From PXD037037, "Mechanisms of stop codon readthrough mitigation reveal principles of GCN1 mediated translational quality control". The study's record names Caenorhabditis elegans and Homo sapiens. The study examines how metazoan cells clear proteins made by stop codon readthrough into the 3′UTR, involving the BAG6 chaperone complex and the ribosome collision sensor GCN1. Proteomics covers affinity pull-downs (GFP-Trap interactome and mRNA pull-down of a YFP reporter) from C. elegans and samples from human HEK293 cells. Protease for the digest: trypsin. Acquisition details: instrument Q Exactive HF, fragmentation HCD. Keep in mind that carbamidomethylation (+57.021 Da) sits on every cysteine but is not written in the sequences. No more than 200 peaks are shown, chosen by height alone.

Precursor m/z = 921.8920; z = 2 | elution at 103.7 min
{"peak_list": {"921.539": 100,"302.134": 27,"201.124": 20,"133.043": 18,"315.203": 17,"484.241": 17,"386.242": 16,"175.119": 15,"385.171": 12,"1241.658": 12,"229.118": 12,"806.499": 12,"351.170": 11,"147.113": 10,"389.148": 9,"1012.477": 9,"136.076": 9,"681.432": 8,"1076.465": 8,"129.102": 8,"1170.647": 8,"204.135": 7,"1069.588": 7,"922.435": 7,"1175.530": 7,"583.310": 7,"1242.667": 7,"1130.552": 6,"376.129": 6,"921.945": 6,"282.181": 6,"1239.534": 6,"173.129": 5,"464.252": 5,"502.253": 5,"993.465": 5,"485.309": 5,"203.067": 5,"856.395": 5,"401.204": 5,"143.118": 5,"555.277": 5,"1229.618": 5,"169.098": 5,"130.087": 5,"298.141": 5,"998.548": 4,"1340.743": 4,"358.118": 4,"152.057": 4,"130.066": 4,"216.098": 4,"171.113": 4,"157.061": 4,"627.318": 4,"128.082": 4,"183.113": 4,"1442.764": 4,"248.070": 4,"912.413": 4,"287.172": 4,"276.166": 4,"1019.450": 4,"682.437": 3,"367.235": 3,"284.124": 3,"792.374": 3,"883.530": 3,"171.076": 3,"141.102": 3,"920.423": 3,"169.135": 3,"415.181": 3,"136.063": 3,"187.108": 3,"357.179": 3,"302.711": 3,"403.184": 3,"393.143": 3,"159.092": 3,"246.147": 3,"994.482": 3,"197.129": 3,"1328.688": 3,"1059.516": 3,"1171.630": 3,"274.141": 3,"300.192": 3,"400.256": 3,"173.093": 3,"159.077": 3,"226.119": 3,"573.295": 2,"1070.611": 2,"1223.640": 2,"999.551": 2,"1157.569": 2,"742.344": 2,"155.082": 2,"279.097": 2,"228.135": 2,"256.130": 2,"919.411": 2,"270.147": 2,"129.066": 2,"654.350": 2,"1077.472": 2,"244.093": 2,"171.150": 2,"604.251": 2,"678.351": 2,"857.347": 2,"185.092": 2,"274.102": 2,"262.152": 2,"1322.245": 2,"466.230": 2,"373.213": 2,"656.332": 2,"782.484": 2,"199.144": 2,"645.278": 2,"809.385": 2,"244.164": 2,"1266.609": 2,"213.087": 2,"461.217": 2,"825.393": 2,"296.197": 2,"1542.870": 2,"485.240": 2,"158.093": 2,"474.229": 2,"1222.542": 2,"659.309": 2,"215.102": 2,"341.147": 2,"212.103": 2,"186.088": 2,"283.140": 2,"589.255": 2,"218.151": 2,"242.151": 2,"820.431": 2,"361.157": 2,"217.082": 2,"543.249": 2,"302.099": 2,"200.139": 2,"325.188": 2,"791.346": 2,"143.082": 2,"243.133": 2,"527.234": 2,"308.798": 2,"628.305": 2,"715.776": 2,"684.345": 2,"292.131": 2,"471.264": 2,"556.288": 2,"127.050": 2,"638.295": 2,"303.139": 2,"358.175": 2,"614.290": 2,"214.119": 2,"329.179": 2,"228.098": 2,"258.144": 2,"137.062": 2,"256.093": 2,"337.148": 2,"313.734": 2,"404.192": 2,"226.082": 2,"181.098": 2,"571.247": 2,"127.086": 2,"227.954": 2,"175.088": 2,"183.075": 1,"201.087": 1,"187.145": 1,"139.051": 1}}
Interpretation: DLCSQYGYNDYLM(+15.99)GK
Probability correct: 0.99
Molecular formula: C79H115N19O28S2 | Calculated monoisotopic mass: 1841.7600 Da | Bond coverage: 12 of 14 | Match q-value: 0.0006 | Source protein: 26S rRNA (cytosine-C(5))-methyltransferase nsun-1 (nsun-1, Q9TYV5) | Location: 193-207 | Protein's organism: Caenorhabditis elegans | Stretches of unproven order: D1-L2, S4-Q5
Peaks accounted for: 201.124: a2, 133.043: C(cam) immonium, 229.118: b2, 351.170: y3, 147.113: y1, 389.148: b3, 1012.477: y9-CH4SO, 136.076: Y immonium, 1076.465: y9, 129.102: y1-H2O, 204.135: y2, 1175.530: y10-CH4SO, 376.129: internal CSQ, 1239.534: y10, 464.252: y4, 856.395: y7, 130.087: y1-NH3, 358.118: internal CSQ-H2O, 627.318: y5, 287.172: y3-CH4SO, 1019.450: y8, 187.108: y2-NH3, 393.143: internal YND, 400.256: y4-CH4SO, 742.344: y6, 1077.472: y9 iso1, 361.157: a3
Likely co-fragmented peptide: IEGDVVVASAYSHELPR [z=2] - 175.119: y1, 243.133: b2, 415.181: b4, 1059.516: y9, 1130.552: y10, 1328.688: y12